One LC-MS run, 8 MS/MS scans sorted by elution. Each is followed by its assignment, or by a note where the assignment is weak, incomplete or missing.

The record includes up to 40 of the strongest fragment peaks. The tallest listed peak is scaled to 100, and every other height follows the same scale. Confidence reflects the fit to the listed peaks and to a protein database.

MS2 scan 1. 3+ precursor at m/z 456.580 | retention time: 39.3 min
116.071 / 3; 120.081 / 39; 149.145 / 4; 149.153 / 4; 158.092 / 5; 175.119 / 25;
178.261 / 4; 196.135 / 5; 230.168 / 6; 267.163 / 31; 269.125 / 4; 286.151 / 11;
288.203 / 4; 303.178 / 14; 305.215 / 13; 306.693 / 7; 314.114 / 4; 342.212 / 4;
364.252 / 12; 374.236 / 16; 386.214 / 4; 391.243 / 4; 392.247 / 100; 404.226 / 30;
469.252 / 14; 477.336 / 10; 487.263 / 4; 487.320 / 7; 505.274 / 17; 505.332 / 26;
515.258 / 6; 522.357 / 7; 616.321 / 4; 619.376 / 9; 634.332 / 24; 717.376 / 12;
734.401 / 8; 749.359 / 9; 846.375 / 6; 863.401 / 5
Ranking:
1. [TMTpro]-SLNDFT[Dehydrated]TQR (75%)
2. [TMTpro]-SLNDFTT[Dehydrated]QR (10%)
Precursor neutral mass: 1366.718 Da
Fragment matches (first sequence): 120.08 is F immonium; 158.09 is y1-NH3; 175.12 is y1; 286.15 is y2-NH3; 303.18 is y2; 305.22 is tag ion; 364.25 is a1; 386.21 is y3-H2O; 392.25 is b1; 404.23 is y3; 469.25 is y4-H2O; 477.34 is a2; 487.26 is y4; 487.32 is b2-H2O; 505.33 is b2; 616.32 is y5-H2O; 619.38 is b3; 634.33 is y5; 717.38 is b4-NH3; 734.40 is b4; 749.36 is y6; 846.38 is y7-NH3; 863.40 is y7

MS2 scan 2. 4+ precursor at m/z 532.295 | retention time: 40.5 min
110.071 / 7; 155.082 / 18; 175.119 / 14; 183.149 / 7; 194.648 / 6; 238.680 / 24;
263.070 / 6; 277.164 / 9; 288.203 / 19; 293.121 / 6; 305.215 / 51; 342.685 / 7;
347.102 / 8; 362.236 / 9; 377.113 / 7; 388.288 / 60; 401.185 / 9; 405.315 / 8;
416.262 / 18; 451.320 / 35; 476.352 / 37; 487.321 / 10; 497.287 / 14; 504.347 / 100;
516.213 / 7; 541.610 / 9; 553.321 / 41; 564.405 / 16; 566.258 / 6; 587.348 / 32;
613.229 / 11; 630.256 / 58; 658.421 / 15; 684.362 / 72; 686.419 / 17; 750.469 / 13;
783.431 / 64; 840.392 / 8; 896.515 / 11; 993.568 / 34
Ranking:
1. K[TMTpro]APGVM[Oxidation]DNPLVMHQLR (65%)
2. [TMTpro]-KAPGVM[Oxidation]DNPLVMHQLR (30%)
Precursor neutral mass: 2125.151 Da
Fragment matches (first sequence): 110.07 is H immonium; 155.08 is int. PG; 175.12 is y1; 263.07 is int. M[Oxidation]D; 277.16 is y4++; 288.20 is y2; 305.22 is tag ion; 342.69 is y5++; 377.11 is int. M[Oxidation]DN; 401.19 is int. PGVM[Oxidation]; 405.32 is a1; 416.26 is y3; 476.35 is a2; 487.32 is b2-NH3; 497.29 is y8++; 504.35 is b2; 516.21 is int. PGVM[Oxidation]D; 541.61 is y14+++; 553.32 is y4; 630.26 is int. PGVM[Oxidation]DN; 658.42 is b4; 684.36 is y5; 783.43 is y6; 896.52 is y7; 993.57 is y8

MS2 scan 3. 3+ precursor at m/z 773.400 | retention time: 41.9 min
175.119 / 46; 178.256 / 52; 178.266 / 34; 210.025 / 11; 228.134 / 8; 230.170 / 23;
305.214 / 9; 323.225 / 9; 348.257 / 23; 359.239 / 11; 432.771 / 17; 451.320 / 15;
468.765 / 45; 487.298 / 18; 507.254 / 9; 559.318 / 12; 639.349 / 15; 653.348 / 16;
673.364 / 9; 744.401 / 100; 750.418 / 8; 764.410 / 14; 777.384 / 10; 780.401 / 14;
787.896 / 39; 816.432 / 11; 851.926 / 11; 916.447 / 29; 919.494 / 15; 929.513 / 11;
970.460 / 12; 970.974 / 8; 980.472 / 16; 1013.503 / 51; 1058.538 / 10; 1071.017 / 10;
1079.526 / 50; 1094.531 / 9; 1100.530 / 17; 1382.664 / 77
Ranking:
1. [TMTpro]-GW[Trp->Kynurenin]LRDPNASPGDAGEQAIR (85%)
Modified residues: a TMTpro tag on the N-terminus and oxidation to kynurenine on W2
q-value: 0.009
Precursor neutral mass: 2317.178 Da
Residues whose order the peaks leave open: G1-D5, P6-A8, G11-D12, A17-I18
Fragment matches: 175.12 is y1; 305.21 is tag ion; 359.24 is y3; 468.77 is b5++; 487.30 is y4; 507.25 is y10++; 653.35 is b9++; 673.36 is y6; 744.40 is y7; 787.90 is b12++; 851.93 is b14++; 916.45 is y9; 919.49 is b5-NH3; 970.46 is y18-NH3++; 980.47 is b16++; 1013.50 is y10; 1100.53 is y11; 1382.66 is y14

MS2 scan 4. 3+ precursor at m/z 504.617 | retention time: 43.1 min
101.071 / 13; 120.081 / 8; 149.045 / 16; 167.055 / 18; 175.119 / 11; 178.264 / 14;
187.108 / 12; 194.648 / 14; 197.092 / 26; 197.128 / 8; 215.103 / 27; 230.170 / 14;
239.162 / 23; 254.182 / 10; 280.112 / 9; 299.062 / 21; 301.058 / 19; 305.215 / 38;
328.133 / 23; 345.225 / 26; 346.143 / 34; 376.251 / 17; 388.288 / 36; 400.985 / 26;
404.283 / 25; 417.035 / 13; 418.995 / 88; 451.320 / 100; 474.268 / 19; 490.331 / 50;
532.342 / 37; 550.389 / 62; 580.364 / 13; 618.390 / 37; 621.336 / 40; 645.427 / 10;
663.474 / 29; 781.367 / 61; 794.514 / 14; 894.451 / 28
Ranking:
1. K[TMTpro]GQLC[Carbamidomethyl]FEGLR (99%)
Modified residues: a TMTpro tag on K1 and carbamidomethylation on C5
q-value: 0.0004
Precursor neutral mass: 1510.829 Da
Residues whose order the peaks leave open: K1-G2, G8-L9
Fragment matches: 101.07 is Q immonium; 120.08 is F immonium; 175.12 is y1; 305.22 is tag ion; 345.23 is y3; 474.27 is y4; 490.33 is b2; 618.39 is b3; 621.34 is y5; 781.37 is y6; 894.45 is y7

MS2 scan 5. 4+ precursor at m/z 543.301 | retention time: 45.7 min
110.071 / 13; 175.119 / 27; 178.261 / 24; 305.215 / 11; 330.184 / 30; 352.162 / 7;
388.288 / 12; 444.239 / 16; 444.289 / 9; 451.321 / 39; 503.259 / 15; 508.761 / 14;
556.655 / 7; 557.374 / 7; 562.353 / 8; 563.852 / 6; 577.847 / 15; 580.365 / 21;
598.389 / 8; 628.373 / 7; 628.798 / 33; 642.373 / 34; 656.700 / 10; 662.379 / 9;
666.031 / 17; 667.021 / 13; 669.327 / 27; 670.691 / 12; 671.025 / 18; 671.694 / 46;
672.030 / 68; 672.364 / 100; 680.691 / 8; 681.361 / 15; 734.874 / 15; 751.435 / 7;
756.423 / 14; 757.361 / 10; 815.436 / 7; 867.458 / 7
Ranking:
1. [TMTpro]-RIQLVE[Dehydrated]EELDRAQER (45%)
2. [TMTpro]-RIQLVEE[Dehydrated]ELDRAQER (45%)
Precursor neutral mass: 2169.175 Da
Fragment matches (first sequence): 175.12 is y1; 305.22 is tag ion; 330.18 is y5++; 444.24 is y7++; 503.26 is y4; 508.76 is y8++; 556.66 is b11+++; 557.37 is b2-NH3; 577.85 is b7++; 628.80 is y10++; 642.37 is b8++; 666.03 is b14+++; 669.33 is y11-H2O++; 734.87 is y12++; 756.42 is b10++; 757.36 is y6-NH3

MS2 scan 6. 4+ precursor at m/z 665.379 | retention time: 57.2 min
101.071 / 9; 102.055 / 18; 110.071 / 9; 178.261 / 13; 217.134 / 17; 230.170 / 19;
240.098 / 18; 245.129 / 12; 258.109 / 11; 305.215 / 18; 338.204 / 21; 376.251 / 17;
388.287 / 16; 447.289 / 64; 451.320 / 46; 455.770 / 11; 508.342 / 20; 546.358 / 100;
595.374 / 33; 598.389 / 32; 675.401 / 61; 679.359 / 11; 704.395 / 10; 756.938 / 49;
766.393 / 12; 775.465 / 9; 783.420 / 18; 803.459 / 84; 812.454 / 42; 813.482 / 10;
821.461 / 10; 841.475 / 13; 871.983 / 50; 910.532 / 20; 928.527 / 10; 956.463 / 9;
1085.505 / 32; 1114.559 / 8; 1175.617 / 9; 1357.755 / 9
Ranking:
1. [TMTpro]-AAVEQLTEE[Dehydrated]QK[TMTpro]NEFK[TMTpro] (75%)
2. [TMTpro]-AAVEQLTE[Dehydrated]EQK[TMTpro]NEFK[TMTpro] (5%)
Precursor neutral mass: 2657.487 Da
Fragment matches (first sequence): 101.07 is Q immonium; 102.06 is E immonium; 240.10 is int. E[Dehydrated]Q; 258.11 is int. EQ; 305.22 is tag ion; 376.25 is b1; 447.29 is b2; 451.32 is y1; 546.36 is b3; 598.39 is y2; 675.40 is b4; 756.94 is y7++; 775.47 is a5; 803.46 is b5; 812.45 is y8-H2O++; 821.46 is y8++; 841.48 is y4; 871.98 is y9++; 928.53 is y10++

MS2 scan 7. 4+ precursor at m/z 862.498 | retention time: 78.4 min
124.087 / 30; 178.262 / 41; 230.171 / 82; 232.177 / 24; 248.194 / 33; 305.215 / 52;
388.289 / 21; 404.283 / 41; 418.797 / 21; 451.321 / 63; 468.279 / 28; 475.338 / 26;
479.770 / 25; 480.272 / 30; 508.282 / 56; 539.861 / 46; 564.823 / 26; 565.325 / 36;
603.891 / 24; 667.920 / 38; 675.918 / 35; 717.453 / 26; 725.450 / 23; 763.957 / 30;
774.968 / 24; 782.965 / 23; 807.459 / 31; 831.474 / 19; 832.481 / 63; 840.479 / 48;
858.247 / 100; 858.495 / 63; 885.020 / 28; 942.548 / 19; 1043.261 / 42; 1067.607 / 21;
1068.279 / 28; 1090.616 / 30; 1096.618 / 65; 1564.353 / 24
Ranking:
1. [TMTpro]-IK[TMTpro]LEQQ[Deamidated]VDDLEGSLEQEK[TMTpro]K[TMTpro] (25%)
2. [TMTpro]-IK[TMTpro]LEQ[Deamidated]QVDDLEGSLEQEK[TMTpro]K[TMTpro] (25%)
3. [TMTpro]-IK[TMTpro]LEQQVDDLEGSLEQEK[TMTpro]K[TMTpro] selected as M+1 (10%)
Precursor neutral mass: 3445.963 Da
Fragment matches (first sequence): 305.22 is tag ion; 451.32 is y1; 763.96 is y8++; 831.47 is b9-NH3++; 858.25 is p-NH3++++; 858.50 is p-NH3++++ iso1; 885.02 is y10++; 942.55 is y11++

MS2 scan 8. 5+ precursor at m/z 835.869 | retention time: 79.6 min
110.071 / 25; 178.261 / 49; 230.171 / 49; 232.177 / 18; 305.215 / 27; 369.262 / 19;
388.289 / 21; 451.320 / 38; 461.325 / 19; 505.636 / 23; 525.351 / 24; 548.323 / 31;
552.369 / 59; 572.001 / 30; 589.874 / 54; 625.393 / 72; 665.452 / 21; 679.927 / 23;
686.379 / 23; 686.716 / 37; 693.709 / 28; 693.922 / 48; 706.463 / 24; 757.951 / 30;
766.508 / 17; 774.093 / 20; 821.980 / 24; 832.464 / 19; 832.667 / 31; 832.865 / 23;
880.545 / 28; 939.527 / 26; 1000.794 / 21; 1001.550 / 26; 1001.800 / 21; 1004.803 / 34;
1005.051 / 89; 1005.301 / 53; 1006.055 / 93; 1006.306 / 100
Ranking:
1. [TMTpro]-K[TMTpro]ALQEAHQQALDDLQAEEDK[TMTpro]VNTLTK[TMTpro] and a sodium ion in place of a proton (+21.982 Da), position not fixed by the fragments (90%)
Precursor neutral mass: 4174.309 Da
Fragment matches: 110.07 is H immonium; 305.22 is tag ion; 369.26 is b1++; 451.32 is y1; 461.33 is b3++; 505.64 is b8+++; 525.35 is b4++; 548.32 is b9+++; 552.37 is y2; 572.00 is b10+++; 589.87 is b5++; 625.39 is b6++; 665.45 is y3; 686.38 is b13+++; 686.72 is b13+++ iso1; 693.92 is b7++; 706.46 is y7++; 757.95 is b8++; 821.98 is b9++; 832.46 is p-NH3^5; 832.67 is p-NH3^5 iso1; 832.87 is p-NH3^5 iso2; 880.55 is y5; 939.53 is y11++

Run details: Derived from Mus musculus. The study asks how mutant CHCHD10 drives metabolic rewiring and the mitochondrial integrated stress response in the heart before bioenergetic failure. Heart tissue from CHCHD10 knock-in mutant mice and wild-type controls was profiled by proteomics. The sample: material: heart. Peptides were produced with trypsin as the protease. The instrument was Orbitrap Fusion Lumos, and the fragmentation method was HCD.